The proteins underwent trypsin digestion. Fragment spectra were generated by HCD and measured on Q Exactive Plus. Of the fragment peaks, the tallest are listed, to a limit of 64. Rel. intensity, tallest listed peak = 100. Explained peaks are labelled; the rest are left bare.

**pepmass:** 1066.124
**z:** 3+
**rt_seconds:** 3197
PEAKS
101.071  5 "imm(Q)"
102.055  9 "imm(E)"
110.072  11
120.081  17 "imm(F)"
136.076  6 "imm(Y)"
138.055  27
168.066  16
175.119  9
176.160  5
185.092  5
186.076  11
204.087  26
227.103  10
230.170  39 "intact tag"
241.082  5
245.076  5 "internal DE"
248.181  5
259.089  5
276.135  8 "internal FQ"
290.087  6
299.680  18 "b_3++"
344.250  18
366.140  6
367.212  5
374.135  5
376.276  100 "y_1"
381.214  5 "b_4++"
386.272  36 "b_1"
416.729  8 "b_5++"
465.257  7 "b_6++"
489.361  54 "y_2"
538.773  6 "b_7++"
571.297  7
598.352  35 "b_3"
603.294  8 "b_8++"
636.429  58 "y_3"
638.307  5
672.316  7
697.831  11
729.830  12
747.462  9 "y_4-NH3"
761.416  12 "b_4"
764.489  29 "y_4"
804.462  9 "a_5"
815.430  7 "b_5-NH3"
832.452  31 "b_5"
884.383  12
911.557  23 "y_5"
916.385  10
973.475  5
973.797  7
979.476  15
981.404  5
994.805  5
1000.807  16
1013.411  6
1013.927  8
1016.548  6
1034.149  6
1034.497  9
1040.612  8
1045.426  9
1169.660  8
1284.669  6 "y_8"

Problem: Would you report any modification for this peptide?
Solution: Yes, the peptide carries a TMT 6/10/11-plex tag on the N-terminus, oxidation on M7, phosphorylation on S9, phosphorylation on S10 and a TMT 6/10/11-plex tag on K21.

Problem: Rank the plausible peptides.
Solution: {"(+229.16)-RPDYAPM(+15.99)ES(+79.97)S(+79.97)DEEDEEFQFIK(+229.16)": "99%"}

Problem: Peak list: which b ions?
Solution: b1, b3, b4, b5, b6, b7 and b8.